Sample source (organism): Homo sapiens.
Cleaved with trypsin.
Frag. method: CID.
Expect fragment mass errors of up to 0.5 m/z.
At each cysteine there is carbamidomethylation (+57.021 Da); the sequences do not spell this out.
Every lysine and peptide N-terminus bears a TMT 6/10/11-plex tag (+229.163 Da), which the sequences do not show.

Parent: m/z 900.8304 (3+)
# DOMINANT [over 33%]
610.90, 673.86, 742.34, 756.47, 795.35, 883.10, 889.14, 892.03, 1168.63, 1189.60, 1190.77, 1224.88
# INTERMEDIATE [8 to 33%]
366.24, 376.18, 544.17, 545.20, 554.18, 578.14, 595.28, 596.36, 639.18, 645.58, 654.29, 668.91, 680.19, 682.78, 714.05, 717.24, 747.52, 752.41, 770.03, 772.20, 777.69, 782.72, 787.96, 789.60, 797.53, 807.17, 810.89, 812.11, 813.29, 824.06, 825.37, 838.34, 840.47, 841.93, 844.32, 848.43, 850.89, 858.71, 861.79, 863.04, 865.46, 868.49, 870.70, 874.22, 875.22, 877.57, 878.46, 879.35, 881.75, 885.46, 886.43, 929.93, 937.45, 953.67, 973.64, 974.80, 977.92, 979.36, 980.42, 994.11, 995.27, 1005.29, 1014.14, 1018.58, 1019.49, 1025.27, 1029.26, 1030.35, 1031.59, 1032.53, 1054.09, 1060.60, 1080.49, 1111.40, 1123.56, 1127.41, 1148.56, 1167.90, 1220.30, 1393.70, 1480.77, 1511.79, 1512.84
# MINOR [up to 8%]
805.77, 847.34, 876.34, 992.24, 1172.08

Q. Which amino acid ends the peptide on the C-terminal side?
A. That is histidine (H).

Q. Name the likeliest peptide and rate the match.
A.
1) HTLVDPSQLSGFPLNILCLLPH (near certain, 99%)

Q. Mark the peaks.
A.
mz,ion
366.24,y_3
639.18,y_5
752.41,y_6
865.46,y_7
1189.60,y_10
668.91,y_11++
1393.70,y_12
1480.77,y_13
797.53,y_14++
953.67,y_17++
1060.60,y_19++
680.19,b_4
795.35,b_5
554.18,b_8++
610.90,b_9++
654.29,b_10++
682.78,b_11++
1511.79,b_12
756.47,b_12++
1031.59,b_17++
1111.40,b_18++
1168.63,b_19++
1224.88,b_20++
847.34,y_7-H2O
673.86,b_11-H2O++
861.79,y_15++ or b_14++
979.36,y_8 or b_7
1190.77,y_10 M+1
1512.84,b_12 M+1

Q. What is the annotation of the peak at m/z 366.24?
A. At m/z 366.24: y_3, corresponding to the last 3 residues (LPH), charge 1+.